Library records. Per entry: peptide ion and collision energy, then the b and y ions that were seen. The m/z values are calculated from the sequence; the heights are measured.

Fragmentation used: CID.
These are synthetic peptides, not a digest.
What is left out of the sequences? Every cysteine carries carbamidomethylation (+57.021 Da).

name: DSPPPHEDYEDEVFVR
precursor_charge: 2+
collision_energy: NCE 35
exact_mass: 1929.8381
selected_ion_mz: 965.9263
peakList:
- [274.187, 0.01, "y2"]
- [300.119, 0.01, "b3"]
- [397.172, 0.01, "b4"]
- [421.256, 0.01, "y3"]
- [438.180, 0.01, "b8^2"]
- [494.225, 0.01, "b5"]
- [520.324, 0.02, "y4"]
- [528.753, 0.01, "y8^2"]
- [584.233, 0.01, "b10^2"]
- [586.267, 0.01, "y9^2"]
- [631.283, 0.02, "b6"]
- [649.367, 0.09, "y5"]
- [706.268, 0.01, "b12^2"]
- [719.318, 0.03, "y11^2"]
- [760.326, 0.03, "b7"]
- [764.394, 0.02, "y6"]
- [767.844, 0.11, "y12^2"]
- [816.370, 0.38, "y13^2"]
- [829.336, 0.01, "b14^2"]
- [864.897, 1.00, "y14^2"]
- [875.353, 0.02, "b8"]
- [878.870, 0.01, "b15^2"]
- [893.436, 0.02, "y7"]
- [908.413, 0.85, "y15^2"]
- [1038.416, 0.01, "b9"]
- [1056.500, 0.06, "y8"]
- [1167.459, 0.02, "b10"]
- [1171.527, 0.06, "y9"]
- [1282.486, 0.04, "b11"]
- [1300.569, 0.05, "y10"]
- [1411.528, 0.01, "b12"]
- [1437.628, 0.02, "y11"]
- [1510.597, 0.01, "b13"]
- [1534.681, 0.07, "y12"]
- [1631.734, 0.07, "y13"]
- [1657.665, 0.01, "b14"]
- [1728.786, 0.01, "y14"]
- [1756.734, 0.01, "b15"]

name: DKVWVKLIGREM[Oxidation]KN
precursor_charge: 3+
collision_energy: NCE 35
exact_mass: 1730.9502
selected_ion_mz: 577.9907
peakList:
- [172.102, 0.01, "b3^2"]
- [244.129, 0.14, "b2"]
- [261.156, 0.01, "y2"]
- [265.142, 0.01, "b4^2"]
- [269.121, 0.01, "y4^2"]
- [343.198, 0.09, "b3"]
- [347.171, 0.01, "y5^2"]
- [375.682, 0.03, "y6^2"]
- [408.191, 0.03, "y3"]
- [432.224, 0.02, "y7^2"]
- [488.766, 0.07, "y8^2"]
- [491.808, 0.03, "b8^2"]
- [520.319, 0.12, "b9^2"]
- [529.277, 0.08, "b4"]
- [598.369, 0.04, "b10^2"]
- [602.348, 0.09, "y10^2"]
- [628.345, 0.04, "b5"]
- [662.890, 0.14, "b11^2"]
- [693.335, 0.04, "y5"]
- [695.387, 0.61, "y11^2"]
- [736.408, 0.18, "b12^2"]
- [744.921, 1.00, "y12^2"]
- [750.356, 0.06, "y6"]
- [756.440, 0.03, "b6"]
- [800.456, 0.32, "b13^2"]
- [808.969, 0.03, "y13^2"]
- [863.440, 0.04, "y7"]
- [869.524, 0.01, "b7"]
- [976.524, 0.02, "y8"]
- [982.608, 0.01, "b8"]
- [1039.630, 0.01, "b9"]
- [1104.619, 0.01, "y9"]
- [1195.731, 0.01, "b10"]
- [1203.688, 0.01, "y10"]
- [1324.774, 0.01, "b11"]

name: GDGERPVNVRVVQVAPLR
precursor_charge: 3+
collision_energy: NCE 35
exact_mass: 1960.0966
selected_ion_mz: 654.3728
peakList:
- [193.132, 0.01, "y3^2"]
- [230.077, 0.01, "b3"]
- [258.114, 0.01, "b5^2"]
- [278.184, 0.01, "y5^2"]
- [288.203, 0.01, "y2"]
- [342.214, 0.01, "y6^2"]
- [356.175, 0.01, "b7^2"]
- [359.120, 0.02, "b4"]
- [385.256, 0.06, "y3"]
- [391.748, 0.01, "y7^2"]
- [413.196, 0.01, "b8^2"]
- [441.282, 0.02, "y8^2"]
- [456.293, 0.10, "y4"]
- [462.730, 0.02, "b9^2"]
- [515.221, 0.13, "b5"]
- [519.333, 0.06, "y9^2"]
- [540.781, 0.18, "b10^2"]
- [555.361, 0.13, "y5"]
- [568.867, 0.09, "y10^2"]
- [590.315, 0.06, "b11^2"]
- [612.274, 0.03, "b6"]
- [625.888, 0.12, "y11^2"]
- [675.422, 0.04, "y12^2"]
- [683.420, 0.17, "y6"]
- [703.879, 0.07, "b13^2"]
- [711.342, 0.07, "b7"]
- [723.949, 1.00, "y13^2"]
- [753.413, 0.12, "b14^2"]
- [782.488, 0.15, "y7"]
- [788.931, 0.49, "b15^2"]
- [825.385, 0.06, "b8"]
- [837.458, 0.05, "b16^2"]
- [866.521, 0.03, "y15^2"]
- [881.557, 0.19, "y8"]
- [894.000, 0.55, "b17^2"]
- [895.031, 0.08, "y16^2"]
- [924.453, 0.05, "b9"]
- [952.545, 0.01, "y17^2"]
- [1037.658, 0.01, "y9"]
- [1080.554, 0.01, "b10"]
- [1136.726, 0.01, "y10"]
- [1179.623, 0.01, "b11"]
- [1406.750, 0.01, "b13"]